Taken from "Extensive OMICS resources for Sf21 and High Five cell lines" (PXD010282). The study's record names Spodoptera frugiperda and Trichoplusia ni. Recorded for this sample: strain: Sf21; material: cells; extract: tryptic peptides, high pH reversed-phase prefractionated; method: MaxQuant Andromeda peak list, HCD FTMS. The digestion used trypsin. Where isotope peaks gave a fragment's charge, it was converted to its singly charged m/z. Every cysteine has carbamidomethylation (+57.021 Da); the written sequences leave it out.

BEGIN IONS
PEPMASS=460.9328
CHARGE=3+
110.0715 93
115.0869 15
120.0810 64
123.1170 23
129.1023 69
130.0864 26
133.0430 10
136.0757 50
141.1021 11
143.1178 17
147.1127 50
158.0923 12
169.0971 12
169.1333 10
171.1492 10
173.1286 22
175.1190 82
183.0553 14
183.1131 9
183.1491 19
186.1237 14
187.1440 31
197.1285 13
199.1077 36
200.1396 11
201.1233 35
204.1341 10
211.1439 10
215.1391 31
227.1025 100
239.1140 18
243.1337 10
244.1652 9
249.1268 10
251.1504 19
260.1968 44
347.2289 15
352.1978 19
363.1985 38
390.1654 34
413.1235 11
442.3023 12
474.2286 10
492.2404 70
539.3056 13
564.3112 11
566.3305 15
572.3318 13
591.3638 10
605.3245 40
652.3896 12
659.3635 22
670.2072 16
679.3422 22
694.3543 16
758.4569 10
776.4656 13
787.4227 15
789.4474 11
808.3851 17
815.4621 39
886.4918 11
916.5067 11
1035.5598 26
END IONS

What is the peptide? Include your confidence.
ITLHTPLIESTR, confident

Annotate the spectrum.
110.0715 = immonium H, 175.1190 = y1, 492.2404 = y4, 605.3245 = y5, 815.4621 = y7, 363.1985 = y3, 187.1440 = a2, 215.1391 = b2, 1035.5598 = y9-H2O, 352.1978 = int. TLH, 566.3305 = b5, 197.1285 = b2-H2O, 776.4656 = b7, 158.0923 = y1-NH3, 916.5067 = y8, 474.2286 = y4-H2O, 758.4569 = b7-H2O

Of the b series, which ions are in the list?
b2, b5 and b7.

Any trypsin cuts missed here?
Missed sites: 0.

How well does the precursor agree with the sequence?
The mass error is -0.5 ppm, as the calculated m/z is 460.9330.